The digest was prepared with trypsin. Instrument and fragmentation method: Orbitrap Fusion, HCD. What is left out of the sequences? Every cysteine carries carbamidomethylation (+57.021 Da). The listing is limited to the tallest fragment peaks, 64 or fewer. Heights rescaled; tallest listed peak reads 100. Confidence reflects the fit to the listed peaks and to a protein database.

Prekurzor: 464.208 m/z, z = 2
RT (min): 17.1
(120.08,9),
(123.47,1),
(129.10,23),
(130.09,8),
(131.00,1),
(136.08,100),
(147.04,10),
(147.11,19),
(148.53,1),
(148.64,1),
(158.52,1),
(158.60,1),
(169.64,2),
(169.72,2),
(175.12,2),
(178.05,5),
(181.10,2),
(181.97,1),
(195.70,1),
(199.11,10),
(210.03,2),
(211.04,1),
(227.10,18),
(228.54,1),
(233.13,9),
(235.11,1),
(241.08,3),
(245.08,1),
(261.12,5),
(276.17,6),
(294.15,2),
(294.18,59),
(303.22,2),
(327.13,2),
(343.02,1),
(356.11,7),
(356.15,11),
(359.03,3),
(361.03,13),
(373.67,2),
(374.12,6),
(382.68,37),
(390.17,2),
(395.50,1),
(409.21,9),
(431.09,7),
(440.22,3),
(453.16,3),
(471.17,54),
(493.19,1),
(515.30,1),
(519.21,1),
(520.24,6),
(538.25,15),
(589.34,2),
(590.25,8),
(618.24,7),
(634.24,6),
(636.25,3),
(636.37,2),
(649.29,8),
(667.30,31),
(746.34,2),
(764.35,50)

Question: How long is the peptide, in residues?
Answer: 7 residues long.

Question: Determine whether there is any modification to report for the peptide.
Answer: No.

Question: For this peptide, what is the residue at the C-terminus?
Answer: Lysine, symbol K.

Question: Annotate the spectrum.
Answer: {"y1 +K": 147.11, "y2 +F": 294.18, "y3 +D": 409.21, "y4 +E": 538.25, "y5 +E": 667.30, "y6 +P": 764.35, "y6++": 382.68, "b2 +YP": 261.12, "b3 +E": 390.17, "b4 +E": 519.21, "b5 +D": 634.24, "y1-H2O": 129.10, "y1-NH3": 130.09, "y2-H2O": 276.17, "y4-H2O": 520.24, "y5-H2O": 649.29, "y6-H2O": 746.34, "y6-H2O++": 373.67, "a2": 233.13, "PE-CO internal": 199.11, "PE internal": 227.10, "ED internal": 245.08, "EED-H2O internal": 356.11, "PEE internal": 356.15, "EED internal": 374.12, "PEED internal": 471.17, "PEEDF internal": 618.24, "imm. F": 120.08, "imm. Y": 136.08}

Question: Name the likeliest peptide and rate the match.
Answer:
* YPEEDFK [0.99]

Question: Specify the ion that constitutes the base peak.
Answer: Peak m/z 136.08 -> imm. Y: the immonium ion of tyrosine.

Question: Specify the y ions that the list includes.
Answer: y1, y2, y3, y4, y5 and y6.

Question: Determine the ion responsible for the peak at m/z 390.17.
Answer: Assignment for m/z 390.17: b3, i.e. the first 3 residues (YPE), charge 1+.

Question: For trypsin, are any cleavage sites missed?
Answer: Missed sites: 0.